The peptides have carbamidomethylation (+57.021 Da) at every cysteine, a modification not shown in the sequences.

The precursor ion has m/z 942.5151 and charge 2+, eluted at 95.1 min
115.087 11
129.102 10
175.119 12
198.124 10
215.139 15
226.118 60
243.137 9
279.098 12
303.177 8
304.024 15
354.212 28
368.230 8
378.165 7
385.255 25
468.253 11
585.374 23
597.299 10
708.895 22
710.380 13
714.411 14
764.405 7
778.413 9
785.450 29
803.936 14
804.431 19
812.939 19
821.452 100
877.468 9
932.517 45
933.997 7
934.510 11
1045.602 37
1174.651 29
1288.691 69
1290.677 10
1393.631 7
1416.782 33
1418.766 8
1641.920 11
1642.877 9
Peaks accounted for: y1 175.12 | internal-PQ-CO 198.12 | a2 215.14 | internal-PQ 226.12 | b2 243.14 | internal-PQK 354.21 | y3-NH3 368.23 | y3 385.26 | internal-PQKN 468.25 | y5 585.37 | internal-PQKNE 597.30 | y12++ 708.90 | b6 710.38 | y6 714.41 | y13-NH3++ 764.41 | y7 785.45 | y14-NH3++ 812.94 | y14++ 821.45 | y15-NH3++ 877.47 | y8 932.52 | prec-NH3++ 934.00 | b8-H2O 934.51 | y9 1045.60 | y10 1174.65 | y11 1288.69 | y12 1416.78
Best match: LEPQKNELFAESLPLR (almost certain)
PTMs: none
Chemical formula: C85H138N22O26
Monoisotopic mass: 1883.0153 Da
Residues the ladder does not order: L1-E2, P3-Q4, S12-L13, P14-L15

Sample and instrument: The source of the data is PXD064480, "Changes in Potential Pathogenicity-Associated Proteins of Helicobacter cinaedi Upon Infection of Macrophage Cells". This one is from Helicobacter cinaedi CCUG 18818 = ATCC BAA-847. For digestion, trypsin was used. Instrument of acquisition: Q Exactive HF.